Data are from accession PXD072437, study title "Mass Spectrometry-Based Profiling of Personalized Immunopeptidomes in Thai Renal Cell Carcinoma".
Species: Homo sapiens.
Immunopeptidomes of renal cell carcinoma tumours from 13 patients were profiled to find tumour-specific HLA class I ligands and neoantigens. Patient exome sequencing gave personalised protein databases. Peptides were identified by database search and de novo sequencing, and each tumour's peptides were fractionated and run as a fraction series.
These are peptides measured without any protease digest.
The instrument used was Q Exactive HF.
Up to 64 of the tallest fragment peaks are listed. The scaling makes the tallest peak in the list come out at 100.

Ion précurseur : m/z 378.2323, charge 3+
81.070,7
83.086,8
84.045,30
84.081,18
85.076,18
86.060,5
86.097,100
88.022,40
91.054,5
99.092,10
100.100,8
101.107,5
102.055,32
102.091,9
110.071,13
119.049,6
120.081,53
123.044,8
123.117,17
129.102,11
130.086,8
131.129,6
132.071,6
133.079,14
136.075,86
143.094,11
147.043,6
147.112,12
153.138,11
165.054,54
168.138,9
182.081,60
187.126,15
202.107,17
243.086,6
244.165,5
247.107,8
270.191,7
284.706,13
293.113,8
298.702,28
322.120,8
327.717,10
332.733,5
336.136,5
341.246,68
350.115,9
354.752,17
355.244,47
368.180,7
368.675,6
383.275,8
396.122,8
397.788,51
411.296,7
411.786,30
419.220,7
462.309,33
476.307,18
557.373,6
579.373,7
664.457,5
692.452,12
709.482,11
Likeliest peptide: RVRLAIIEY, probability 98%
Calculated monoisotopic mass: 1131.6764 Da
Precursor error: -1.2 ppm
Intensity explained: 45%
Cleavages seen: 4 of 8
Neutral mass: 1131.675 Da
Order not shown by the fragments: R1-A5
Fragment ions:
| m/z | ion |
|---|---|
| 84.045 | Imm-E-H2O |
| 86.097 | Imm-L/I |
| 102.055 | Imm-E |
| 120.081 | b(2)-NH3²⁺ |
| 136.075 | Imm-Y |
| 182.081 | y(1) |
| 293.113 | y(2)-H2O |
| 298.702 | b(5)²⁺ |
| 355.244 | b(6)²⁺ |
| 411.296 | int(LAII) |
| 411.786 | b(7)²⁺ |
| 476.307 | b(8)²⁺ |
| 579.373 | b(5)-NH3 |
| 692.452 | b(6)-NH3 |
| 709.482 | b(6) |